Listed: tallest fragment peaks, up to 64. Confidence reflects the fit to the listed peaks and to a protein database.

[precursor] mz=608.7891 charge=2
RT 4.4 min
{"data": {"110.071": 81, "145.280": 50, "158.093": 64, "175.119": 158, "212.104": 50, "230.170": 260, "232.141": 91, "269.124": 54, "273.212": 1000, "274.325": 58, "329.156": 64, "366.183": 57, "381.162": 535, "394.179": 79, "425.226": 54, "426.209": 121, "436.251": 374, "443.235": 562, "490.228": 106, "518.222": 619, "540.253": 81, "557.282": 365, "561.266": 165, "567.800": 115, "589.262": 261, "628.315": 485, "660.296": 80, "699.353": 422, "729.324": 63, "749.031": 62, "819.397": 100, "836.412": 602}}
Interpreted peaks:
175.119 → y1
232.141 → y2
443.235 → y4
557.282 → y5
628.315 → y6
699.353 → y7
836.412 → y8
381.162 → b1
518.222 → b2
589.262 → b3
660.296 → b4
158.093 → y1-17
329.156 → y3-17
425.226 → y4-18
426.209 → y4-17
540.253 → y5-17
819.397 → y8-17
490.228 → a2
561.266 → a3
212.104 → internal-NP
269.124 → internal-PNG
110.071 → immonium H
230.170 → tag ion
Candidate sequences:
1) [TMT6plex]-C[Trioxidation]HAANPNGR: high, 90%
Modifications: a TMT 6/10/11-plex tag on the N-terminus and trioxidation on C1; Error: +1.6 ppm; Matched intensity: 74%; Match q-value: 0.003; From protein: Fibrinogen beta chain (FGB, P02675); Location: 437-445; Taxon: Homo sapiens; Neutral mass: 1215.564 Da; Residues the ladder does not order: P6-N7

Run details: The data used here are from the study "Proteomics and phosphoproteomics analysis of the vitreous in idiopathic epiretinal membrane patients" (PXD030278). The sample was obtained from Homo sapiens. Sample details: material: vitreous humor. Cleavage enzyme: trypsin. Which instrument and fragmentation? Orbitrap Exploris 480 and HCD.